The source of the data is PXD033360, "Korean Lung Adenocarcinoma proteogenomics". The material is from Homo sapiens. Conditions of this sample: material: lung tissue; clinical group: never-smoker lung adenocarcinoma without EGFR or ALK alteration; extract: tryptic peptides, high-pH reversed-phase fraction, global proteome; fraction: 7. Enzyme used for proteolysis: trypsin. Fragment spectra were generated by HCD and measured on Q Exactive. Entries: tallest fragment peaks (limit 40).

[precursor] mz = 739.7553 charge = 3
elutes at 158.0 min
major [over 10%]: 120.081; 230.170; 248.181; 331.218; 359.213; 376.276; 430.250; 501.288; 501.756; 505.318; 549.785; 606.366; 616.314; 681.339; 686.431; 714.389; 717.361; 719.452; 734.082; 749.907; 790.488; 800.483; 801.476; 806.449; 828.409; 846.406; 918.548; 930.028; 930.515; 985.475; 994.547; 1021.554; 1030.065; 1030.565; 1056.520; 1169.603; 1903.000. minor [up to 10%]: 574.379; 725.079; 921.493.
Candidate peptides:
1) (+229.16)-EAADTERLALQALTEK(+229.16) (secure, 99%)
Modifications: a TMT 6/10/11-plex tag on the N-terminus and a TMT 6/10/11-plex tag on K16
Chemical formula: C90[13C]8H167N23[15N]2O32
Protein match: Cytoskeleton-associated protein 4 (CKAP4, Q07065)
Neutral mass: 2216.244 Da
Residues the ladder does not order: L8-L10
Peak labels:
230.170: whole tag
331.218: a1
359.213: b1
376.276: y1
430.250: b2
501.288: b3
501.756: b7++
505.318: y2
549.785: b8-NH3++
606.366: y3
616.314: b4
686.431: y10++
714.389: b11++
717.361: b5
719.452: y4
734.082: precursor-NH3+++
749.907: b12++
790.488: y5
801.476: y12++
806.449: b13++
846.406: b6
918.548: y6
921.493: b15++
930.028: y15++
985.475: b7-NH3
1169.603: b9-NH3